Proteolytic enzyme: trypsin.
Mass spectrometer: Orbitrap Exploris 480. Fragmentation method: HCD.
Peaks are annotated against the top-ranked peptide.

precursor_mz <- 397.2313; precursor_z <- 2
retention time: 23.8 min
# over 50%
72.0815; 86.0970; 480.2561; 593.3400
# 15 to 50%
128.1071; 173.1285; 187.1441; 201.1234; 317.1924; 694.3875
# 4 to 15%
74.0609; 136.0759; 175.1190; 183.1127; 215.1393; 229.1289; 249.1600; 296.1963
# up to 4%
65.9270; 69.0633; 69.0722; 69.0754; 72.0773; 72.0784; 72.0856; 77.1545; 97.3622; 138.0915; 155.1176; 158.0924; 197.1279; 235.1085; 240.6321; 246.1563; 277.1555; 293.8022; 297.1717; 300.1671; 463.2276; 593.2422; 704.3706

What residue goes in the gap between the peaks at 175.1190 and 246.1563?
Observed 71.0373, residue mass 71.0371, matched to alanine (A).

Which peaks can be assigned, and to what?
{"imm V": 72.0815, "imm T": 74.0609, "imm L/I": 86.0970, "imm Y": 136.0759, "y1-NH3": 158.0924, "a2": 173.1285, "y1": 175.1190, "b2-H2O": 183.1127, "int(TI-CO)": 187.1441, "int(TI-H2O)": 197.1279, "b2": 201.1234, "int(TI)": 215.1393, "y2-NH3": 229.1289, "int(YA)": 235.1085, "y4²⁺": 240.6321, "y2": 246.1563, "int(IY-CO)": 249.1600, "int(IY)": 277.1555, "b3-H2O": 296.1963, "y5²⁺": 297.1717, "y3-NH3": 300.1671, "y3": 317.1924, "y4-NH3": 463.2276, "y4": 480.2561, "y5": 593.3400, "y6": 694.3875}

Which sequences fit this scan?
1. VTIYAAR (prob. 99%)

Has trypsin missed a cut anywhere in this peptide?
The peptide contains none.